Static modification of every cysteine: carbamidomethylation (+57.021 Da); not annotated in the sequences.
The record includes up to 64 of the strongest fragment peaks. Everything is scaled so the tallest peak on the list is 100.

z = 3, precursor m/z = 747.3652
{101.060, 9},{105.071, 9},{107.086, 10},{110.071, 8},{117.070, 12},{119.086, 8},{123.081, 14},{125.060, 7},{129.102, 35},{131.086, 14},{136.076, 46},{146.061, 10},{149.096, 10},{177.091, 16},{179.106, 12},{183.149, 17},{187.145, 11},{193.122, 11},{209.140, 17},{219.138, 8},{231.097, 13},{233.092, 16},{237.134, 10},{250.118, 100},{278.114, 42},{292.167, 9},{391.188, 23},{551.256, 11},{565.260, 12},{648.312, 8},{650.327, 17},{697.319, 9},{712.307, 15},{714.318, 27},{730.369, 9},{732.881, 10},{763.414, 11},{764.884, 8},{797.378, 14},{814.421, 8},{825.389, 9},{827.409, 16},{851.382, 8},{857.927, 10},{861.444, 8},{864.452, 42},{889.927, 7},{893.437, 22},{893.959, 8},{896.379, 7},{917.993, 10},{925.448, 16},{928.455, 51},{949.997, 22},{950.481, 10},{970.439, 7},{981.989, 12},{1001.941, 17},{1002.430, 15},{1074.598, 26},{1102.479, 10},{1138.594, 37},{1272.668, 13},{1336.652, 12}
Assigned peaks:
136.076,imm(Y)
250.118,a2
278.114,b2
551.256,y4
650.327,y5-CH4SO
714.318,y5
732.881,y12-CH4SO^2
763.414,y6-CH4SO
764.884,y12^2
827.409,y6
857.927,y14-CH4SO^2
864.452,y7-CH4SO
889.927,y14^2
925.448,y15^2
928.455,y7
981.989,y16^2
1074.598,y9-CH4SO
1102.479,b9
1138.594,y9
1336.652,y11-CH4SO
Peptide: NYIASYKDM(ox)PITIYQM(ox)TR
How sure: 0.99
PTMs: oxidation on M9 and oxidation on M16 | Matched intensity: 49% | Backbone bonds with an ion: 9 of 17 | Taxon: Saccharomyces cerevisiae | Neutral mass: 2239.074 Da | Stretches of unproven order: N1-Y2, S5-Y6, K7-M9, P10-I11, Q15-R18

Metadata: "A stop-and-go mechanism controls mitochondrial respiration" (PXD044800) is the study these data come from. Organism of origin: Saccharomyces cerevisiae. Sample details: material: mitochondria. The protease here was trypsin. MS/MS acquired on Orbitrap Exploris 480.